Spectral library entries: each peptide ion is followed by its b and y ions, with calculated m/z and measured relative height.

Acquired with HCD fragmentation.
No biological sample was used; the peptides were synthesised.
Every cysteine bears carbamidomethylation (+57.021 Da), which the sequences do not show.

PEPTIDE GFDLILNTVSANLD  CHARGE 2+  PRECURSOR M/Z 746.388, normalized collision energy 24
134.045 90 y1
247.129 619 y2
320.124 619 b3
361.172 190 y3
432.209 60 y4
433.208 859 b4
519.241 450 y5
546.292 999 b5
618.309 170 y6
659.376 430 b6
719.357 300 y7
773.419 230 b7
833.400 280 y8
874.467 130 b8
946.484 549 y9
973.535 120 b9
1059.568 120 y10
1060.567 100 b10
1245.647 280 b12

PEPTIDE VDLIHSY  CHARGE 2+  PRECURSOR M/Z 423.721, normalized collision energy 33
182.081 110 y1
215.103 290 b2
269.113 90 y2
328.187 30 b3
406.172 999 y3
519.256 130 y4
632.340 140 y5
747.367 310 y6

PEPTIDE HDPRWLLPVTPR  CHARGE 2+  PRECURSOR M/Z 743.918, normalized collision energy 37
175.119 40 y1
253.093 40 b2
272.172 30 y2
569.341 100 y5
617.875 999 y10^2
682.425 30 y6
795.509 40 y7
981.588 100 y8

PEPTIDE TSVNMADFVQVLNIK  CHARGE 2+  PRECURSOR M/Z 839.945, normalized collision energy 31
147.113 140 y1
189.087 280 b2
260.197 130 y2
288.155 70 b3
374.240 390 y3
402.198 260 b4
487.324 450 y4
533.239 160 b5
586.392 270 y5
604.276 40 b6
714.451 440 y6
719.303 60 b7
813.519 320 y7
866.371 20 b8
960.588 370 y8
1075.615 829 y9
1146.652 999 y10
1192.567 10 b11
1277.692 320 y11
1391.735 400 y12
1490.804 20 y13

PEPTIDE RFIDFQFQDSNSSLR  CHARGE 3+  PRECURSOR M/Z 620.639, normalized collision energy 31
175.119 80 y1
266.648 20 b4^2
288.203 20 y2
304.177 30 b2
340.182 50 b5^2
375.235 70 y3
404.211 40 b6^2
417.261 120 b3
453.717 20 y8^2
462.267 150 y4
477.745 30 b7^2
527.252 20 y9^2
532.288 769 b4
576.310 170 y5
599.288 20 b9^2
663.342 430 y6
679.356 430 b5
743.341 50 b12^2
778.369 839 y7
807.415 999 b6
906.428 490 y8
954.483 200 b7
1053.496 280 y9
1082.542 30 b8
1181.555 10 y10
1197.569 10 b9

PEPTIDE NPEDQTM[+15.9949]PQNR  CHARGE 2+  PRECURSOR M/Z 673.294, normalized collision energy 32
175.119 100 y1
212.103 200 b2
289.162 130 y2
341.146 130 b3
417.220 50 y3
456.173 100 b4
514.273 999 y4
616.272 450 y10^2
661.309 190 y5
762.356 230 y6
890.415 150 y7
1005.442 380 y8
1134.484 130 y9

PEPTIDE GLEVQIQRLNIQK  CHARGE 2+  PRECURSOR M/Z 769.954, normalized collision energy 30
147.113 310 y1
171.113 719 b2
275.171 410 y2
300.155 999 b3
388.255 220 y3
399.224 280 b4
462.767 80 b8^2
502.298 160 y4
519.309 40 b9^2
527.282 170 b5
570.846 170 y9^2
576.330 170 b10^2
615.382 100 y5
620.380 450 y10^2
632.872 160 b11^2
640.366 130 b6
684.902 260 y11^2
696.902 30 b12^2
741.444 20 y12^2
768.425 40 b7
771.484 220 y6
899.542 440 y7
924.526 190 b8
1012.626 519 y8
1037.610 170 b9
1140.685 549 y9
1151.653 390 b10
1239.753 180 y10
1264.737 500 b11
1368.796 70 y11
1392.796 230 b12

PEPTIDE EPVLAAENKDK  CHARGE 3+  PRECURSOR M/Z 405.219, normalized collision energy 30
147.113 140 y1
227.103 20 b2
252.642 50 y4^2
262.140 120 y2
317.164 70 y5^2
352.682 559 y6^2
388.201 829 y7^2
390.235 120 y3
444.743 509 y8^2
494.277 120 y9^2
504.278 380 y4
633.320 460 y5
704.357 789 y6
775.394 999 y7
888.479 120 y8